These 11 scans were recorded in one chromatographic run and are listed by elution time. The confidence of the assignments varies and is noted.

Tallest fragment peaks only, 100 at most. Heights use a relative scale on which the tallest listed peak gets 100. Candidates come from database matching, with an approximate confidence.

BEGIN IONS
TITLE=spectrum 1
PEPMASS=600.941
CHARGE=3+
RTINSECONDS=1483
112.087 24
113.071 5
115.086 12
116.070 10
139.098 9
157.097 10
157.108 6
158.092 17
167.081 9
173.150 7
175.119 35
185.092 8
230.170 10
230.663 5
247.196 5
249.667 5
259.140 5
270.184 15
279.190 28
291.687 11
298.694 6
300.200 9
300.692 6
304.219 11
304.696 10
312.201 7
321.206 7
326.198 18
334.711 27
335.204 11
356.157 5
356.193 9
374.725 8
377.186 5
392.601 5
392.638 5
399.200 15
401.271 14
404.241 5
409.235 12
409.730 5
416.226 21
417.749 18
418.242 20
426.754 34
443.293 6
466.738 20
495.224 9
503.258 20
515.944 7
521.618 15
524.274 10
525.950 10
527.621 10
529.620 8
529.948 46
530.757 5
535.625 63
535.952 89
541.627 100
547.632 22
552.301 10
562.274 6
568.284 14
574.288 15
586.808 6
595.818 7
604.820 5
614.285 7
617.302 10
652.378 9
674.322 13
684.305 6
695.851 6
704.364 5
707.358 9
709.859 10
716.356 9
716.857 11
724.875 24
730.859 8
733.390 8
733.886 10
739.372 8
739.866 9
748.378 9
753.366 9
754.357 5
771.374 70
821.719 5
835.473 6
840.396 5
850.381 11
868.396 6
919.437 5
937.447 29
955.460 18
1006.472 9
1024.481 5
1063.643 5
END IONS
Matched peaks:
112.087 imm. R-NH3
157.108 y1-H2O
158.092 y1-NH3
175.119 y1
230.170 tag ion
291.687 b3-NH3(2+)
300.200 b3(2+)
334.711 b4-H3PO4(2+)
356.157 internal-PGNS
377.186 y8-H2O(2+)
399.200 y4-NH3
416.226 y4
443.293 b2
466.738 b6-H3PO4(2+)
503.258 y5
568.284 precursor-H3PO4(3+)
617.302 y6
674.322 y7
748.378 b4-H2O
753.366 y8-H2O
771.374 y8
840.396 y9-H3PO4
937.447 y10-H3PO4
Peptide call: [TMT6plex]-GRRS[Phospho]PS[Phospho]PGNSPSGR
Probability correct: 0.99
Protein match: Mitogen-activated protein kinase kinase kinase 1 (MAP3K1, Q13233)
Residues: 247-260
Species: Homo sapiens
Measured neutral mass: 1799.801 Da

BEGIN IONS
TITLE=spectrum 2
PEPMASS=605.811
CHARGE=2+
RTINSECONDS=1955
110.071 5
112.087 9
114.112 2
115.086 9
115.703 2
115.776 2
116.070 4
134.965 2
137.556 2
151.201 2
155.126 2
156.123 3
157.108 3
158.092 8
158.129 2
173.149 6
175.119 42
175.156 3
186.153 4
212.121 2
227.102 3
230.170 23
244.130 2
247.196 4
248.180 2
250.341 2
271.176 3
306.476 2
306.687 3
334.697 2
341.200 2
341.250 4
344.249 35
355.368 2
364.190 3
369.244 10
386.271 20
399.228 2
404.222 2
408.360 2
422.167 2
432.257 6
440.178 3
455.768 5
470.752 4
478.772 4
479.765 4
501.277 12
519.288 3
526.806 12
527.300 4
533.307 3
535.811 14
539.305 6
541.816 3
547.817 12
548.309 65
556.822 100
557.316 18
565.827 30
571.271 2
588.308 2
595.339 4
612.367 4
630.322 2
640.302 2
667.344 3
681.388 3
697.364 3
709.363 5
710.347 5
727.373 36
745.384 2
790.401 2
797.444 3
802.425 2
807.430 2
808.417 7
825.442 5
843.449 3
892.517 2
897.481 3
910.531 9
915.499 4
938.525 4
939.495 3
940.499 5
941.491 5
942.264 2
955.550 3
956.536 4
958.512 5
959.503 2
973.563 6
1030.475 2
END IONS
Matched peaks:
112.087 imm. R-NH3
157.108 y1-H2O
158.092 y1-NH3
175.119 y1
230.170 tag ion
271.176 y2-NH3
341.200 b4-H3PO4(2+)
364.190 y7-H3PO4(2+)
386.271 b1
432.257 y4
501.277 y5-H3PO4
556.822 precursor-H3PO4(2+)
595.339 b3-NH3
612.367 b3
630.322 y6-H3PO4
681.388 b4-H3PO4
727.373 y7-H3PO4
825.442 b6-H3PO4
938.525 b7-H3PO4
Peptide call: [TMT6plex]-RPES[Phospho]GSIR
Probability correct: 0.98
Protein match: SLIT-ROBO Rho GTPase-activating protein 2 (SRGAP2, O75044)
Residues: 840-847
Species: Homo sapiens
Measured neutral mass: 1209.607 Da

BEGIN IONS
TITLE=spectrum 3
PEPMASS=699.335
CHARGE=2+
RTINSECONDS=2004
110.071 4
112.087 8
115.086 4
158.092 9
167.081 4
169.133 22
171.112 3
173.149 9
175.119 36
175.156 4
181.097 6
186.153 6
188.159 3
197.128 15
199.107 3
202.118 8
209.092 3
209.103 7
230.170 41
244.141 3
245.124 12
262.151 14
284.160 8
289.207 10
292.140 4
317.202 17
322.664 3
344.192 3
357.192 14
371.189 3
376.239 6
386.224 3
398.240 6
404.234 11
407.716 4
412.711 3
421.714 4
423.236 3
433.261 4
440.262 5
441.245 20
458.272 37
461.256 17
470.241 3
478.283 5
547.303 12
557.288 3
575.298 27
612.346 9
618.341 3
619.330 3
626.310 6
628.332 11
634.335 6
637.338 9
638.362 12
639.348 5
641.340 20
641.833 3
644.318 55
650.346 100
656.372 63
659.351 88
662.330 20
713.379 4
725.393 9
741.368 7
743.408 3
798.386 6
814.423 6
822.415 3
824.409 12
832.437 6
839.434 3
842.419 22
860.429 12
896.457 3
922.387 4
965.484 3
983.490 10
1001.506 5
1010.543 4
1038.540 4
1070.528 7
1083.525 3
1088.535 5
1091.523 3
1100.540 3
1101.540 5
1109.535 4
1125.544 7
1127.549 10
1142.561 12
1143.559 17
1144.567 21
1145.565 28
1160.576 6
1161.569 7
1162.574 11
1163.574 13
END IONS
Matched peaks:
112.087 imm. R-NH3
158.092 y1-NH3
169.133 internal-PV-CO
171.112 internal-PT-CO
175.119 y1
181.097 internal-PT-H2O
197.128 internal-PV
199.107 internal-PT
230.170 tag ion
244.141 y2-H2O
245.124 y2-NH3
262.151 y2
284.160 internal-PVS
289.207 a1
317.202 b1
344.192 y3-NH3
376.239 a2
386.224 b2-H2O
404.234 b2
433.261 a3
440.262 y4-H2O
441.245 y4-NH3
458.272 y4
461.256 b3
547.303 a4
557.288 b4-H2O
575.298 b4
638.362 y6-H2O
639.348 y6-NH3
644.318 b5-H3PO4
650.346 precursor-H3PO4(2+)
656.372 y6
725.393 y7-H3PO4
741.368 b6-H3PO4
839.434 y8-H3PO4
842.419 b7-H3PO4
896.457 y9-H3PO4
922.387 b7-H2O
983.490 y10-H3PO4
1038.540 b9-H3PO4
Peptide call: [TMT6plex]-SSGNS[Phospho]PTPVSR
Probability correct: 0.98
Protein match: BAG family molecular chaperone regulator 4 (BAG4, O95429)
Residues: 175-185
Species: Homo sapiens
Measured neutral mass: 1396.655 Da

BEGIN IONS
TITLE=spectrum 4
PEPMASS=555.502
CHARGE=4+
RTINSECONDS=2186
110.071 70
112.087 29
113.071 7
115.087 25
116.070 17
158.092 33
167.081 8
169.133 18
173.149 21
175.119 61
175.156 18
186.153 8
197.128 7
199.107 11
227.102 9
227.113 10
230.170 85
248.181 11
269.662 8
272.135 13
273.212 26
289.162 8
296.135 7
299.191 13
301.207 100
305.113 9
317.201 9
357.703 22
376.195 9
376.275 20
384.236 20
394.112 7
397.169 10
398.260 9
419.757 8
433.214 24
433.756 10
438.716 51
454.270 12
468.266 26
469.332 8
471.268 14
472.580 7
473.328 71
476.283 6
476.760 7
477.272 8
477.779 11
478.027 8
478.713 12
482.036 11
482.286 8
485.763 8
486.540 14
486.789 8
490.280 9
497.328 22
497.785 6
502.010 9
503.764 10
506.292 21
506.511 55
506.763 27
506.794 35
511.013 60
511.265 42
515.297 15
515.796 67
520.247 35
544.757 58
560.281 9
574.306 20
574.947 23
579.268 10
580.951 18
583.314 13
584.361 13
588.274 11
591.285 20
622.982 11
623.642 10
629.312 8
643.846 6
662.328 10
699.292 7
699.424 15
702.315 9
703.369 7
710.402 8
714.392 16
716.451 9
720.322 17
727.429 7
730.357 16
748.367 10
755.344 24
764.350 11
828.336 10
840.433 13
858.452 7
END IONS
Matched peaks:
112.087 imm. R-NH3
158.092 y1-NH3
175.119 y1
230.170 tag ion
272.135 y3-NH3
273.212 a1
289.162 y3
301.207 b1
376.195 y4
398.260 b2
433.214 y5
433.756 b7-H3PO4(2+)
438.716 y9(2+)
469.332 a3
497.328 b3
520.247 y6
544.757 y11(2+)
579.268 y12-H3PO4(2+)
584.361 b4
591.285 y7
702.315 y8-H2O
710.402 b6-H3PO4
720.322 y8
Peptide call: [TMT6plex]-APVSGS[Phospho]RS[Phospho]PDREASGSGGR
Probability correct: 0.90
Also possible: [TMT6plex]-APVS[Phospho]GSRS[Phospho]PDREASGSGGR (0.10)
Same sequence; the site is what is uncertain.
Protein match: NF-kappa-B-activating protein (NKAP, Q8N5F7)
Residues: 2-20
Species: Homo sapiens
Measured neutral mass: 2217.979 Da

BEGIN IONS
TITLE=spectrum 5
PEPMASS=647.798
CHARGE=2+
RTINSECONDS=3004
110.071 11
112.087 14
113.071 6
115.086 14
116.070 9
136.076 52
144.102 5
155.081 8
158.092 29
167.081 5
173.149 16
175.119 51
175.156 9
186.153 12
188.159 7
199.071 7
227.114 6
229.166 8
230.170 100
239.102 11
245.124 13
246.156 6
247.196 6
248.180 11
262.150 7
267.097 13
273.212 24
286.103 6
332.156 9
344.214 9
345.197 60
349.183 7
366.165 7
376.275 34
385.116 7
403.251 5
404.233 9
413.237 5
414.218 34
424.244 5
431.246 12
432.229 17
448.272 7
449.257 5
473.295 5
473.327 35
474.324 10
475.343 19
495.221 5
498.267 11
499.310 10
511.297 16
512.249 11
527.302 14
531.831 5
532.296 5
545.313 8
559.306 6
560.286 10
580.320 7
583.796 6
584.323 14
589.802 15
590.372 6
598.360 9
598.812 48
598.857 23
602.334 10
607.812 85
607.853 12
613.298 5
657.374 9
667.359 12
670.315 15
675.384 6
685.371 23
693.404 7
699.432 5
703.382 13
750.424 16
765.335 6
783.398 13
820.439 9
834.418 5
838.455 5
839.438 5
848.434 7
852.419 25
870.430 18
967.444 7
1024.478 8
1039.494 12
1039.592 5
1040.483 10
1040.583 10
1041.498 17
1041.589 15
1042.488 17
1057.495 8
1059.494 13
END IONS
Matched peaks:
112.087 imm. R-NH3
136.076 imm. Y
158.092 y1-NH3
175.119 y1
230.170 tag ion
245.124 y2-NH3
262.150 y2
332.156 y3-NH3
345.197 b1
349.183 y3
414.218 b2-H3PO4
495.221 y4-NH3
512.249 y4
527.302 b3-H3PO4
584.323 b4-H3PO4
598.812 precursor-H3PO4(2+)
613.298 y5
670.315 y6
685.371 b5-H3PO4
765.335 b5-H2O
783.398 y7
848.434 b6-H3PO4
852.419 y8-H3PO4
Peptide call: [TMT6plex]-DS[Phospho]LGTYSSR
Probability correct: 0.99
Protein match: 182 kDa tankyrase-1-binding protein (TNKS1BP1, Q9C0C2)
Residues: 871-879
Species: Homo sapiens
Measured neutral mass: 1293.581 Da

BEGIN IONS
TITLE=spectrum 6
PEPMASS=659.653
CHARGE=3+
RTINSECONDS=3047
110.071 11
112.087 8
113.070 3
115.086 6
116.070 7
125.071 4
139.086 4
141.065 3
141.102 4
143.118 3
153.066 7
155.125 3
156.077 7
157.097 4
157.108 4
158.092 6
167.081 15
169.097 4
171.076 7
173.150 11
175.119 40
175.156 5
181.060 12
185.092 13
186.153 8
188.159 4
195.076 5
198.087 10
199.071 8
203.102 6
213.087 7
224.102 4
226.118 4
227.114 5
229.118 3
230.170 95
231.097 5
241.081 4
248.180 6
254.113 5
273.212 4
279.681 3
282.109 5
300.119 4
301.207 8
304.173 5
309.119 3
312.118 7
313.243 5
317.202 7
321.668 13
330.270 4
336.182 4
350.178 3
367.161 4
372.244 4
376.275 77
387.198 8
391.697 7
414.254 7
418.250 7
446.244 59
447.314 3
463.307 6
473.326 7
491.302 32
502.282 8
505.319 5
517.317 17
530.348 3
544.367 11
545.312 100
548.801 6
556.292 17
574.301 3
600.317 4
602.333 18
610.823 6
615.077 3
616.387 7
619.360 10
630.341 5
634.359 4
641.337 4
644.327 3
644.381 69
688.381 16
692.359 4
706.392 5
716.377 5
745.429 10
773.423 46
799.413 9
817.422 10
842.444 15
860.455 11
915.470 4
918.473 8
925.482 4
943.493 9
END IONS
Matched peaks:
229.118 internal-EV
230.170 tag ion
317.202 b1
376.275 y1
418.250 a2
446.244 b2
491.302 y2
517.317 a3
545.312 b3
602.333 y3-NH3
616.387 a4
619.360 y3
644.381 b4
688.381 y4-H2O
706.392 y4
745.429 a5
773.423 b5
817.422 y5-H2O
842.444 b6-H2O
860.455 b6
918.473 y6-H3PO4
943.493 b7-H2O
Peptide call: [TMT6plex]-SEVVESTT[Phospho]ESQDK[TMT6plex]
Probability correct: 0.60
Also possible: [TMT6plex]-SEVVESTTES[Phospho]QDK[TMT6plex] (0.30); [TMT6plex]-SEVVEST[Phospho]TESQDK[TMT6plex] (0.10)
Same sequence; the site is what is uncertain.
Protein match: Telomere-associated protein RIF1 (RIF1, Q5UIP0)
Residues: 1422-1434
Species: Homo sapiens
Measured neutral mass: 1975.937 Da

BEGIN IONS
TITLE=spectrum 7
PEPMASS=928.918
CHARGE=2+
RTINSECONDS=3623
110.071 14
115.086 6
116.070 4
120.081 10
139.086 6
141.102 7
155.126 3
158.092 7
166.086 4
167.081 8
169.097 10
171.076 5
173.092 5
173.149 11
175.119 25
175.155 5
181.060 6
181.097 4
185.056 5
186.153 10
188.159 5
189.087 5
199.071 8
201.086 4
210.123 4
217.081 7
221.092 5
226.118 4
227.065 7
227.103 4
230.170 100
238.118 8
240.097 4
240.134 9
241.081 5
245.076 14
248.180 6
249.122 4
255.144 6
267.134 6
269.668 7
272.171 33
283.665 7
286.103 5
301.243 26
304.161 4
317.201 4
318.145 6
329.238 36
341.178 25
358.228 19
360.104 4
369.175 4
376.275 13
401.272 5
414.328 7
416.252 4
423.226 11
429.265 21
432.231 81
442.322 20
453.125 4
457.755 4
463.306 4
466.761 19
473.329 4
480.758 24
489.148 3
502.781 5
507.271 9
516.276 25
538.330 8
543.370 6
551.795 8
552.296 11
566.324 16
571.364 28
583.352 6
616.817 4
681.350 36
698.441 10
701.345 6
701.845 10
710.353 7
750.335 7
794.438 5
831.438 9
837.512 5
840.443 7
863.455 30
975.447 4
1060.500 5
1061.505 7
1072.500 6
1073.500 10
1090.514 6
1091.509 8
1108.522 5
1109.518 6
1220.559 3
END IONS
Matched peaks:
158.092 y1-NH3
175.119 y1
230.170 tag ion
255.144 y2-NH3
272.171 y2
301.243 a1
329.238 b1
414.328 a2
442.322 b2
543.370 a3
571.364 b3
Peptide call: [TMT6plex]-VIEPPAAS[Phospho]C[Carbamidomethyl]PSS[Phospho]PR
Probability correct: 0.50
Also possible: [TMT6plex]-VIEPPAASC[Carbamidomethyl]PS[Phospho]S[Phospho]PR (0.25); [TMT6plex]-VIEPPAAS[Phospho]C[Carbamidomethyl]PS[Phospho]SPR (0.15)
Same sequence; the site is what is uncertain.
Protein match: Ral guanine nucleotide dissociation stimulator-like 3 (RGL3, Q3MIN7)
Residues: 501-514
Species: Homo sapiens
Measured neutral mass: 1855.821 Da

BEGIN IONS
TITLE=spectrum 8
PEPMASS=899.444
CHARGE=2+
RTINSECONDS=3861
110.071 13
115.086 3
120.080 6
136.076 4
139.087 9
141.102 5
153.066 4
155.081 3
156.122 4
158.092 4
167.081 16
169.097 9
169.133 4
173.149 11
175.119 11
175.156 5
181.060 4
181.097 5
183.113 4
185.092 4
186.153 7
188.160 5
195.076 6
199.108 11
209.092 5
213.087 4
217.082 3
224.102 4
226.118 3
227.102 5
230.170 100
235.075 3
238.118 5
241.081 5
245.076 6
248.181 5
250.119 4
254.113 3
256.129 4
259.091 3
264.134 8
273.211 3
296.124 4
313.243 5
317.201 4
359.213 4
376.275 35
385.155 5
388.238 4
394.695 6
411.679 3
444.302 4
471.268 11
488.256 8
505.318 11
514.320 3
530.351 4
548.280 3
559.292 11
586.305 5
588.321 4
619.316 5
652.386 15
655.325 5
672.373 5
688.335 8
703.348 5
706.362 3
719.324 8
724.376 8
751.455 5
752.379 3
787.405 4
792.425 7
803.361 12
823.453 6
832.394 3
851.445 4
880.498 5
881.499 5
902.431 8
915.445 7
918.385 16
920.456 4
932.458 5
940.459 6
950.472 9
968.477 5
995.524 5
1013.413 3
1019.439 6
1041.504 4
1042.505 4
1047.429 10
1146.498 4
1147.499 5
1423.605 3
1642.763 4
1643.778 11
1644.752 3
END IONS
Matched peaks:
120.080 imm. F
136.076 imm. Y
230.170 tag ion
317.201 b1
376.275 y1
505.318 y2
652.386 y3
688.335 a3
803.361 b4
880.498 y5
881.499 y5 13C
918.385 b5
995.524 y6
1146.498 b7
1147.499 b7 13C
Peptide call: [TMT6plex]-SRY[Phospho]SDLDFEK[TMT6plex]
Probability correct: 0.90
Also possible: [TMT6plex]-SRYS[Phospho]DLDFEK[TMT6plex] (0.05)
Same sequence; the site is what is uncertain.
Protein match: Adhesion G protein-coupled receptor B3 (ADGRB3, O60242)
Residues: 1417-1426
Species: Homo sapiens
Measured neutral mass: 1796.873 Da

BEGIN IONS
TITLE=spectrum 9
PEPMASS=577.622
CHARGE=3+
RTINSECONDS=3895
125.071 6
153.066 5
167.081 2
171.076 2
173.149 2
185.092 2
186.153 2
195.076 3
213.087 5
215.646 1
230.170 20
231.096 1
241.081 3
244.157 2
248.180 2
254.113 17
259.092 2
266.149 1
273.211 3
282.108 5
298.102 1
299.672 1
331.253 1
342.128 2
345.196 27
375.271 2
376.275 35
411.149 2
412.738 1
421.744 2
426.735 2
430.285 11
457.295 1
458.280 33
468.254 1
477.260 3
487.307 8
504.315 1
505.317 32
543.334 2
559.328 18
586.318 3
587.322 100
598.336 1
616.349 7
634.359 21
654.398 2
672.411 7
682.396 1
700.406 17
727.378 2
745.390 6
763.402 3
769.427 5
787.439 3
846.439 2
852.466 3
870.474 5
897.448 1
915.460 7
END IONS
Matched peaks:
230.170 tag ion
231.096 internal-EE-CO
241.081 internal-EE-H2O
244.157 y2-H2O(2+)
259.092 internal-EE
345.196 b1
376.275 y1
430.285 a2
458.280 b2
487.307 y2-H2O
505.317 y2
559.328 a3
587.322 b3
616.349 y3-H2O
634.359 y3
672.411 a4
682.396 b4-H2O
700.406 b4
745.390 y4-H2O
763.402 y4
769.427 b5-H2O
787.439 b5
846.439 y5-H3PO4
870.474 b6-H3PO4
Peptide call: [TMT6plex]-DIEIST[Phospho]EEEK[TMT6plex]
Probability correct: 0.80
Also possible: [TMT6plex]-DIEIS[Phospho]TEEEK[TMT6plex] (0.20)
Same sequence; the site is what is uncertain.
Protein match: La-related protein 7 (LARP7, Q4G0J3)
Residues: 333-342
Species: Homo sapiens
Measured neutral mass: 1729.844 Da

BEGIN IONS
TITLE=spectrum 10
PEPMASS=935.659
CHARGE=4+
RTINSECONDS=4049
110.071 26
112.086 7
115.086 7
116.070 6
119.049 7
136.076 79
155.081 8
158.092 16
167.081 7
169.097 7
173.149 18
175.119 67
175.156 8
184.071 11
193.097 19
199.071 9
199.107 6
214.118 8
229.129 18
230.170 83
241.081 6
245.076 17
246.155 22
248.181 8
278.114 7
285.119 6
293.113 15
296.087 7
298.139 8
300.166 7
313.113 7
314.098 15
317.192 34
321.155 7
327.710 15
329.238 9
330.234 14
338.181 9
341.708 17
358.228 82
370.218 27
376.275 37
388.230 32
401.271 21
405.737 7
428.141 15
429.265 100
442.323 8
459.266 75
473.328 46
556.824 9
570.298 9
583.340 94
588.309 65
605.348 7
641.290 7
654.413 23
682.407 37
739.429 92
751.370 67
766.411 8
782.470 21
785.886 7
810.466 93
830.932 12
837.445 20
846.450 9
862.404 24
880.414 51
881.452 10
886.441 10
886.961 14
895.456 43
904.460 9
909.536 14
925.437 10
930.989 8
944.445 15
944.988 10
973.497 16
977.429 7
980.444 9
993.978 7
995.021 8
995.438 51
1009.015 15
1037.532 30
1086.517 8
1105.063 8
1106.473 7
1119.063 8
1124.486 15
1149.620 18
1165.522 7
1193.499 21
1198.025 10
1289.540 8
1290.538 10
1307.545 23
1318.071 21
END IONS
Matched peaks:
112.086 imm. R-NH3
136.076 imm. Y
155.081 internal-PG
158.092 y1-NH3
169.097 internal-AP
175.119 y1
214.118 internal-GVG
229.129 y2-NH3
230.170 tag ion
245.076 internal-ED
246.155 y2
278.114 internal-YN
293.113 internal-EY
300.166 y3-NH3
317.192 y3
330.234 a1
358.228 b1
370.218 y4-H2O
388.230 y4
401.271 a2
429.265 b2
459.266 y5
570.298 y6-H2O
583.340 b4
588.309 y6
641.290 internal-PEREE
654.413 a5
682.407 b5
739.429 b6
751.370 y7
766.411 b15-H3PO4(2+)
782.470 a7
810.466 b7
830.932 b16-H3PO4(2+)
862.404 y8-H2O
880.414 y8
895.456 b17-H3PO4(2+)
909.536 b8
944.445 b17(2+)
944.988 b18-H3PO4(2+)
973.497 b19-H3PO4(2+)
977.429 y9-H2O
993.978 b18(2+)
995.438 y9
1009.015 b20-H3PO4(2+)
1037.532 b21-H3PO4(2+)
1086.517 b21(2+)
1106.473 y10-H2O
1119.063 b22-H3PO4(2+)
1124.486 y10
1149.620 b12-H3PO4
1193.499 y11-H3PO4
1198.025 y22-H3PO4(2+)
1307.545 y12-H3PO4
Peptide call: [TMT6plex]-QAPGVGAVGGGS[Phospho]PEREEVGAGYNS[Phospho]EDEYEAAAAR
Probability correct: 0.99
Protein match: OTU domain-containing protein 5 (OTUD5, Q96G74)
Residues: 154-187
Species: Homo sapiens
Measured neutral mass: 3738.607 Da

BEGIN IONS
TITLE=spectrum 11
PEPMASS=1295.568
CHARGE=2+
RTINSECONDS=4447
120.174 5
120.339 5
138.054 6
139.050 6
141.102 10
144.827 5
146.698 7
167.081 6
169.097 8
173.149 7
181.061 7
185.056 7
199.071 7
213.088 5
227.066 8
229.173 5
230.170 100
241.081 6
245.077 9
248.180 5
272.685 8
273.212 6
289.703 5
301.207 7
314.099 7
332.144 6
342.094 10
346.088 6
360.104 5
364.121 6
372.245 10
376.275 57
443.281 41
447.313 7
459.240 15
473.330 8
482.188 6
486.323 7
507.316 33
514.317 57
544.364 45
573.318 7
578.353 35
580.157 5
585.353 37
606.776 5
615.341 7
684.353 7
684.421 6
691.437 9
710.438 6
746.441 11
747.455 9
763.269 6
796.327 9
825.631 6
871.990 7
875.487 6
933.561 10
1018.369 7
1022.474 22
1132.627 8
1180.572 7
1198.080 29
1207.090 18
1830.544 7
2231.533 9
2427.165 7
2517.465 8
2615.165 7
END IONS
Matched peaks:
230.170 tag ion
376.275 y1
459.240 b2
507.316 y2
578.353 y3
615.341 b3
691.437 y4
933.561 y6
1022.474 b6
Peptide call: [TMT6plex]-NDREYDS[Phospho]GDT[Phospho]DEIIAMK[TMT6plex]
Probability correct: 0.98
Protein match: Nucleolar protein 8 (NOL8, Q76FK4)
Residues: 372-388
Species: Homo sapiens
Measured neutral mass: 2589.121 Da

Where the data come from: The specimen is from Homo sapiens. Conditions of this sample: strain: KKU-055; material: biliary tract cancer cells; extract: IMAC phosphopeptide enrichment. Enzymatic digestion was performed using trypsin. Analysis was carried out on Q Exactive.